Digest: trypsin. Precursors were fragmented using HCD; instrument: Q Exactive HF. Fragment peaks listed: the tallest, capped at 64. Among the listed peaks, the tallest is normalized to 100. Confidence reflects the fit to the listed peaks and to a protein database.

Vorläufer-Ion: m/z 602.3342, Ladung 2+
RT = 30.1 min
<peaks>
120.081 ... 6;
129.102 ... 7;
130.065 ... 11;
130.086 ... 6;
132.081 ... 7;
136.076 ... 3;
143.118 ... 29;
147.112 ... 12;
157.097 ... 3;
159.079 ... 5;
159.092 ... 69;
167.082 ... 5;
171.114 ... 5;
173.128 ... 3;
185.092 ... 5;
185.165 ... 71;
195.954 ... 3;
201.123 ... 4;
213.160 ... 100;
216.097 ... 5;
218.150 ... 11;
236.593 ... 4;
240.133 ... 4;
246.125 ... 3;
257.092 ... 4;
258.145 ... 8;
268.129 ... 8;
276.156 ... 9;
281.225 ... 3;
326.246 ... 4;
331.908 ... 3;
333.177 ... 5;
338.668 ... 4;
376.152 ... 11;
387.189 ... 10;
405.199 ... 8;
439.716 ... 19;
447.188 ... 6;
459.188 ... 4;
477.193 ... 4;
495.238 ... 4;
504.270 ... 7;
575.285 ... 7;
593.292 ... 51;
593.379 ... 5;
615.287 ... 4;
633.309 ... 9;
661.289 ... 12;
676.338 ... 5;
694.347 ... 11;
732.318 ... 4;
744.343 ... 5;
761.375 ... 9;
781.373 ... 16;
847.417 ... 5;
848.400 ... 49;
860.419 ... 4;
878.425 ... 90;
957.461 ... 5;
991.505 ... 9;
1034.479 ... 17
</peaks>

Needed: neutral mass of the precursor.
1202.654 Da, i.e. (m/z − 1.00728) × 2.

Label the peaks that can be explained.
213.160 is b2; 878.425 is y8; 185.165 is a2; 593.292 is y5; 439.716 is y8++; 781.373 is y7; 147.112 is y1; 376.152 is int. PYD; 694.347 is y6; 218.150 is y2; 991.505 is y9; 129.102 is y1-H2O; 575.285 is y5-H2O; 447.188 is int. PYDA; 130.086 is y1-NH3; 333.177 is y3; 185.092 is int. PS; 167.082 is int. PS-H2O; 326.246 is b3; 860.419 is y8-H2O; 201.123 is y2-NH3; 338.668 is y6-H2O++; 157.097 is int. PS-CO; 136.076 is imm(Y)

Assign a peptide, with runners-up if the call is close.
1. IVIPSTPYDAK	99%

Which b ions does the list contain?
b2 and b3.

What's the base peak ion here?
The peak at m/z 213.160 is b2: the first 2 residues (IV), charge 1+.